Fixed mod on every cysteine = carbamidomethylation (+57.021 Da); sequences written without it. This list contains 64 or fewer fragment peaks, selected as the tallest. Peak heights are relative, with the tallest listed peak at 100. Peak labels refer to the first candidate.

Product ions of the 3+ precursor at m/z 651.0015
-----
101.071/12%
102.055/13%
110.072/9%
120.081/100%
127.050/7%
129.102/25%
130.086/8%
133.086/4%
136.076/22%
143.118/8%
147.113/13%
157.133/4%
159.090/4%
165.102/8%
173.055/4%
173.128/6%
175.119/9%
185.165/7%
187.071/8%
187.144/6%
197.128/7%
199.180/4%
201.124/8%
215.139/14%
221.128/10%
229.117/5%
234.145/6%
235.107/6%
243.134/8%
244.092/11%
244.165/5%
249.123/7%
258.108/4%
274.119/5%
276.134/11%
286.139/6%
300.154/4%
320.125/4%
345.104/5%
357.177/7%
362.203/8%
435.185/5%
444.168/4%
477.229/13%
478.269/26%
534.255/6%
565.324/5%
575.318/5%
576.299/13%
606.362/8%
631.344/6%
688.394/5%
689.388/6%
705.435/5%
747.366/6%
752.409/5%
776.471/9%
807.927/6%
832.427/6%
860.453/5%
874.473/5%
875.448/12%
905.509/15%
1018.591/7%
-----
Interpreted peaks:
m/z 147.113: y1 +K
m/z 234.145: y2 +S
m/z 478.269: y4 +PF
m/z 606.362: y5 +K
m/z 705.435: y6 +V
m/z 776.471: y7 +A
m/z 905.509: y8 +E
m/z 1018.591: y9 +I
m/z 631.344: y11++ +DQ
m/z 752.409: y13++ +EL
m/z 173.055: b2 +GD
m/z 320.125: b3 +F
m/z 129.102: y1-H2O
m/z 130.086: y1-NH3
m/z 688.394: y6-NH3
m/z 565.324: y10-NH3++
m/z 807.927: y14-NH3++
m/z 300.154: int(EAV)
m/z 357.177: int(LDQ)
m/z 101.071: imm Q
m/z 102.055: imm E
m/z 120.081: imm F
Top hit: GDFQELDQIEAVKPFSK (almost certain)
Modified residues: none; Elemental formula: C88H135N21O29; Precursor error: +4.7 ppm; Matched intensity: 49%; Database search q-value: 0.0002

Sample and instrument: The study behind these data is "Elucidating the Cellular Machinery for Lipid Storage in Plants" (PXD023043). The sample material stems from Nicotiana benthamiana. Recorded for this sample: material: leaf GFP affinity capture eluate; extract: GFP-Trap pull-down, in-gel trypsin digest. The protease here was trypsin. Instrument of acquisition: Q Exactive.